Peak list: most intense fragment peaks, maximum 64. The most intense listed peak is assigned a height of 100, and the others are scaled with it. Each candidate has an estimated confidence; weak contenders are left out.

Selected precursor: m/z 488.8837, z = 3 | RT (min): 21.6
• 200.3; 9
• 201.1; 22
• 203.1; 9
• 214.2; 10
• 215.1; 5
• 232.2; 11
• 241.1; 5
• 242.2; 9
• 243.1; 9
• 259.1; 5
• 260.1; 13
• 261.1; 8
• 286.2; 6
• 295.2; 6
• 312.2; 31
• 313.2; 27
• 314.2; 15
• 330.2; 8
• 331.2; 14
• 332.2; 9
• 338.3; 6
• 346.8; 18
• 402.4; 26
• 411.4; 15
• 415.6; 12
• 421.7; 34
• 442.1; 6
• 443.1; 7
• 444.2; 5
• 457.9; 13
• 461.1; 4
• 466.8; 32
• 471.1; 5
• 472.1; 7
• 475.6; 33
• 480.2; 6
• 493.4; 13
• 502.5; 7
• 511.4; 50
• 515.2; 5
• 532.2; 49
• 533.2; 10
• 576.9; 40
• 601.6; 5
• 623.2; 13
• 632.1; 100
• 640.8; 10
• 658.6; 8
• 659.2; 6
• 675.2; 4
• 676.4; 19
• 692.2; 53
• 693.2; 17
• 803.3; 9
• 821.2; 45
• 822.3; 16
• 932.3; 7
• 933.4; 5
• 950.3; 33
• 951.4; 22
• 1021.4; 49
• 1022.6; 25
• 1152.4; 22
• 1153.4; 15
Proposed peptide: LAQMAEEC(cam)GYHR
Certainty: almost certain, 99%
Mods: carbamidomethylation on C8 | Molecular formula: C60H93N19O20S2 | Calculated monoisotopic mass: 1463.6286 Da | Precursor mass error: +0.5 ppm | Bonds covered: 9 of 11 | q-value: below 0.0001 | Protein match: N-acetyl-S-alkylcysteine monooxygenase (cmoO, O34846) | Protein's organism: Bacillus subtilis
Annotated peaks:
• 200.3; 9 [unassigned]
• 201.1; 22 [unassigned]
• 203.1; 9 [unassigned]
• 214.2; 10 [unassigned]
• 215.1; 5 [unassigned]
• 232.2; 11 [unassigned]
• 241.1; 5 [unassigned]
• 242.2; 9 [unassigned]
• 243.1; 9 [unassigned]
• 259.1; 5 [unassigned]
• 260.1; 13 [unassigned]
• 261.1; 8 [unassigned]
• 286.2; 6 [unassigned]
• 295.2; 6 [unassigned]
• 312.2; 31 [y2+]
• 313.2; 27 [unassigned]
• 314.2; 15 [unassigned]
• 330.2; 8 [unassigned]
• 331.2; 14 [unassigned]
• 332.2; 9 [unassigned]
• 338.3; 6 [unassigned]
• 346.8; 18 [y5++]
• 402.4; 26 [y6-H2O++]
• 411.4; 15 [y6++]
• 415.6; 12 [unassigned]
• 421.7; 34 [unassigned]
• 442.1; 6 [unassigned]
• 443.1; 7 [unassigned]
• 444.2; 5 [unassigned]
• 457.9; 13 [unassigned]
• 461.1; 4 [unassigned]
• 466.8; 32 [y7-H2O++ or b8++]
• 471.1; 5 [unassigned]
• 472.1; 7 [unassigned]
• 475.6; 33 [y7++]
• 480.2; 6 [unassigned]
• 493.4; 13 [unassigned]
• 502.5; 7 [unassigned]
• 511.4; 50 [y8++]
• 515.2; 5 [unassigned]
• 532.2; 49 [y4+]
• 533.2; 10 [y4+ 13C]
• 576.9; 40 [y9++]
• 601.6; 5 [unassigned]
• 623.2; 13 [unassigned]
• 632.1; 100 [unassigned]
• 640.8; 10 [y10++]
• 658.6; 8 [unassigned]
• 659.2; 6 [unassigned]
• 675.2; 4 [y5-NH3+]
• 676.4; 19 [y11++]
• 692.2; 53 [y5+]
• 693.2; 17 [y5+ 13C]
• 803.3; 9 [y6-H2O+]
• 821.2; 45 [y6+]
• 822.3; 16 [y6+ 13C]
• 932.3; 7 [y7-H2O+]
• 933.4; 5 [unassigned]
• 950.3; 33 [y7+]
• 951.4; 22 [y7+ 13C]
• 1021.4; 49 [y8+]
• 1022.6; 25 [y8+ 13C]
• 1152.4; 22 [y9+]
• 1153.4; 15 [unassigned]

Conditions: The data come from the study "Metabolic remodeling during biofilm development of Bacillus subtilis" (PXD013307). The sample was taken from Bacillus subtilis subsp. subtilis NCIB 3610 = ATCC 6051 = DSM 10. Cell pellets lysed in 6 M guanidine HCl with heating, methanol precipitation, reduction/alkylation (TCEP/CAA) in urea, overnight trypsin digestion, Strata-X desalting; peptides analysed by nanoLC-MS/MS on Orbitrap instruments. The sample: strain: NCIB 3610; material: pellicle biofilm cells; time: 28 h. The protease used was trypsin. Ions fragmented via HCD. Low-resolution MS/MS; allow 0.5 m/z on fragment masses.